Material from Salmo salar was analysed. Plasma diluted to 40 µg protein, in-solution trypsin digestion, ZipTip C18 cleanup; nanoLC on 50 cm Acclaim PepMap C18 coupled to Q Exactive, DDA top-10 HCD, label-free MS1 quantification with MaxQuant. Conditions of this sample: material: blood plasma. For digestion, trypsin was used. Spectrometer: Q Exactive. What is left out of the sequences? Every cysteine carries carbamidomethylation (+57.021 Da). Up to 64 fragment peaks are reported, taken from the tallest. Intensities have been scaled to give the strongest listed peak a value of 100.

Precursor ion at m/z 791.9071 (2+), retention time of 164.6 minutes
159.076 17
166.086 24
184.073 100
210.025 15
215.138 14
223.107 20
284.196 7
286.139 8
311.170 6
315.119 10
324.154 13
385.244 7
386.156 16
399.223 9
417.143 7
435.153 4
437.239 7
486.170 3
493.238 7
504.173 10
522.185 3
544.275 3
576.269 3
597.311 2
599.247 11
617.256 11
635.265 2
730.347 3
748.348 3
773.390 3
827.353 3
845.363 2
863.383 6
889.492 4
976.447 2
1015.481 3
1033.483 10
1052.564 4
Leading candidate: DATM(+15.99)SILDIGLLTGF (near certain, 99%)
Modifications: oxidation on M4
Elemental formula: C70H115N15O24S
Calculated monoisotopic mass: 1581.7960 Da
Intensity explained: 46%
Backbone bonds with an ion: 10 of 14
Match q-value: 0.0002
Precursor neutral mass: 1581.800 Da
Specificity: one end was not made by the enzyme
Peaks accounted for:
| m/z | ion |
|---|---|
| 159.076 | a2 |
| 166.086 | y1 |
| 223.107 | y2 |
| 284.196 | internal IGL |
| 286.139 | internal DIG |
| 324.154 | y3 |
| 385.244 | internal GLLT |
| 399.223 | internal LDIG |
| 417.143 | b4-H2O |
| 435.153 | b4 |
| 437.239 | y4 |
| 504.173 | b5-H2O |
| 522.185 | b5 |
| 617.256 | b6-H2O |
| 635.265 | b6 |
| 730.347 | b7-H2O |
| 748.348 | b7 |
| 845.363 | b8-H2O |
| 863.383 | b8 |
| 1015.481 | b10-H2O |
| 1033.483 | b10 |